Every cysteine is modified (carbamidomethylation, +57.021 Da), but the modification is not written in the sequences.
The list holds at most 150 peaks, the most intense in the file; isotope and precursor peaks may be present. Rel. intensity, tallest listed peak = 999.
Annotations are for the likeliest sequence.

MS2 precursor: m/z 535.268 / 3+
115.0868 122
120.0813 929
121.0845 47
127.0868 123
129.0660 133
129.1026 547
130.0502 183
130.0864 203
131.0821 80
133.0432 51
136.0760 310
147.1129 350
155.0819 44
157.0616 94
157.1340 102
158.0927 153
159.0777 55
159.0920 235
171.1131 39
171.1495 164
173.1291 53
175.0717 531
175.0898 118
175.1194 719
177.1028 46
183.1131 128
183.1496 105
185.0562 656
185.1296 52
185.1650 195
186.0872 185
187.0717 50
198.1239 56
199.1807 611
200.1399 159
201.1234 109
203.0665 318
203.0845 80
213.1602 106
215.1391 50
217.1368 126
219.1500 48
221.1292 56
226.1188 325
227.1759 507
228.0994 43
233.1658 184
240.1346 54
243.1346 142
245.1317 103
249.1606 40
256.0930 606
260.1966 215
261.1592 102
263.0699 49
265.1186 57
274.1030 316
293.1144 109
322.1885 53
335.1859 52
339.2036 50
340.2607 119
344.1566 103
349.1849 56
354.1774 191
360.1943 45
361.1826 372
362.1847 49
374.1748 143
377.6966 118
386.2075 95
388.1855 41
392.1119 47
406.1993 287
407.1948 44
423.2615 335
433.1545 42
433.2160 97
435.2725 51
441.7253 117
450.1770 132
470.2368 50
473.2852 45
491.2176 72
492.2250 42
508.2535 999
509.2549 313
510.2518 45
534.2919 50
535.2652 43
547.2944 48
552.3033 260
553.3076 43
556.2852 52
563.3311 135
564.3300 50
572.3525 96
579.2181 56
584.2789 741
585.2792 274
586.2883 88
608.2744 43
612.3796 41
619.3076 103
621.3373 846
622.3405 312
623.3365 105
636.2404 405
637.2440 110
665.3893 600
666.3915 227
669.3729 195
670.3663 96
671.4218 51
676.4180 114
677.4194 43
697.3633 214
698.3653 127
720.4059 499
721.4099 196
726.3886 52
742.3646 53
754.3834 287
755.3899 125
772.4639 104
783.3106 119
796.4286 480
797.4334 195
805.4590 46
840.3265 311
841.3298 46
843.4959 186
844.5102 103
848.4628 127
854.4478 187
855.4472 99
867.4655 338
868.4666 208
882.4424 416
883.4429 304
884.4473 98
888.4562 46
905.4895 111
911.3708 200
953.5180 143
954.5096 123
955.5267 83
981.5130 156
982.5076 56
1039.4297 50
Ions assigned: 120.0813 immonium F, 121.0845 immonium F 13C, 133.0432 immonium C(cam), 158.0927 y1-NH3, 175.1194 y1, 199.1807 a2, 227.1759 b2, 340.2607 b3, 433.1545 y3-NH3, 450.1770 y3, 535.2652 p+++, 579.2181 y4, 636.2404 y5, 637.2440 y5 13C, 783.3106 y6, 840.3265 y7, 841.3298 y7 13C, 911.3708 y8, 1039.4297 y9
Interpretation: LLLPQQAGFGECDR (99%)
Mods: only the fixed ones | Formula: C69H110N20O22S | Calculated monoisotopic mass: 1602.7824 Da | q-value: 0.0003 | Protein match: Endonuclease domain-containing 1 protein (Endod1, Q8C522) | Organism: Mus musculus

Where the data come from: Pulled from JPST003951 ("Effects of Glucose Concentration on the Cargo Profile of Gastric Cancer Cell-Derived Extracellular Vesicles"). Origin (species): Mus musculus. Experimental condition: strain: GAN-KP gastric cancer cells; material: extracellular vesicles from conditioned medium. Enzymatic digestion was performed using trypsin. Note that the instrument was Q Exactive.